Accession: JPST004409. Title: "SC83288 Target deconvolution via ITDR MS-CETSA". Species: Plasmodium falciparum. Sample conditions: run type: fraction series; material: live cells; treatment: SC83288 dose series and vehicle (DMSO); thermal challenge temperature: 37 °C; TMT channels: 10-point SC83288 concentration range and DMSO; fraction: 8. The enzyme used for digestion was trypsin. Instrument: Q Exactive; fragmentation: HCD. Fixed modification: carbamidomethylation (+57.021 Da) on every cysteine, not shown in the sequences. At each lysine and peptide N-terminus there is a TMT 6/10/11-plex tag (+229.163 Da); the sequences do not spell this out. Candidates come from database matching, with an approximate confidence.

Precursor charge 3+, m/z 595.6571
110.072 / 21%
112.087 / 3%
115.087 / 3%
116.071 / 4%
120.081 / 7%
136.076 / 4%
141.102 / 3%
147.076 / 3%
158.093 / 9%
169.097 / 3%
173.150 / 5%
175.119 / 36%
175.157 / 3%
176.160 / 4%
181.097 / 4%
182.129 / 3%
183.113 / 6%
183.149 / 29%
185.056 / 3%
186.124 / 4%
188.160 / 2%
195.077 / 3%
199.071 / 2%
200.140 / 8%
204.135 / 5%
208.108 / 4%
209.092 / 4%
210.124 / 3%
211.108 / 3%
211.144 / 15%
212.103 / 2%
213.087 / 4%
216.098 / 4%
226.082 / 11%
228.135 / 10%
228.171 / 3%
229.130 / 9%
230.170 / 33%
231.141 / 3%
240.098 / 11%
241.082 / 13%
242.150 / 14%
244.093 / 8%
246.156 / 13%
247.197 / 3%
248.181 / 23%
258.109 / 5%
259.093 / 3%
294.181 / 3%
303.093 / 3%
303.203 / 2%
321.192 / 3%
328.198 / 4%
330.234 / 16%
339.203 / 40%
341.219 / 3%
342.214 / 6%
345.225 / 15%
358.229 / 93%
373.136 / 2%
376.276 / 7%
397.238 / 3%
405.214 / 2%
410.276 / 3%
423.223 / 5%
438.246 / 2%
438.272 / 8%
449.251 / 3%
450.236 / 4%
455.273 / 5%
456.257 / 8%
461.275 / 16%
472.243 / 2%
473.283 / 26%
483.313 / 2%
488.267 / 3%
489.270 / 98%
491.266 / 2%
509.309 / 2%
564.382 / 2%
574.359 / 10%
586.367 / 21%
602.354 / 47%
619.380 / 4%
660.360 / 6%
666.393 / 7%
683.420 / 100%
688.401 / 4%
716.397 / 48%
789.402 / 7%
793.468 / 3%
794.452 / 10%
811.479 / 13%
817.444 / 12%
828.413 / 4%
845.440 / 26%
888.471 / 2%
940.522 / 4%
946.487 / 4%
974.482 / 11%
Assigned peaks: 175.119 is y(1) +R | 246.156 is y(2) +A | 345.225 is y(3) +V | 473.283 is y(4) +Q | 586.367 is y(5) +L | 683.420 is y(6) +P | 342.214 is y(6)^2 | 811.479 is y(7) +Q | 940.522 is y(8) +E | 358.229 is b(1) +Q | 489.270 is b(2) +M | 602.354 is b(3) +L | 716.397 is b(4) +N | 845.440 is b(5) +E | 974.482 is b(6) +E | 158.093 is y(1)-NH3 | 229.130 is y(2)-NH3 | 328.198 is y(3)-NH3 | 455.273 is y(4)-H2O | 456.257 is y(4)-NH3 | 666.393 is y(6)-NH3 | 794.452 is y(7)-NH3 | 472.243 is b(2)-NH3 | 828.413 is b(5)-NH3 | 330.234 is a(1) | 461.275 is a(2) | 574.359 is a(3) | 688.401 is a(4) | 817.444 is a(5) | 946.487 is a(6) | 183.149 is internal PL-CO | 200.140 is internal LN-CO | 211.144 is internal PL | 216.098 is internal NE-CO | 226.082 is internal NE-H2O | 228.135 is internal LN | 240.098 is internal EQ-H2O | 241.082 is internal EE-H2O | 242.150 is internal LQ | 244.093 is internal NE | 258.109 is internal EQ | 259.093 is internal EE | 339.203 is internal QPL | 341.219 is internal LQV | 373.136 is internal NEE | 438.272 is internal PLQV | 509.309 is internal PLQVA | 112.087 is imm R-NH3 | 230.170 is cleaved tag
Sequence: QMLNEEQPLQVAR
ID confidence: 99%
Modified residues: only the fixed ones | Molecular formula: C73[13C]4H130N21[15N]O24S | Matched intensity: 81% | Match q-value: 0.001 | Source protein: 26S protease regulatory subunit 7, putative (PF3D7_1311500, Q8IEK3) | Taxon: Plasmodium falciparum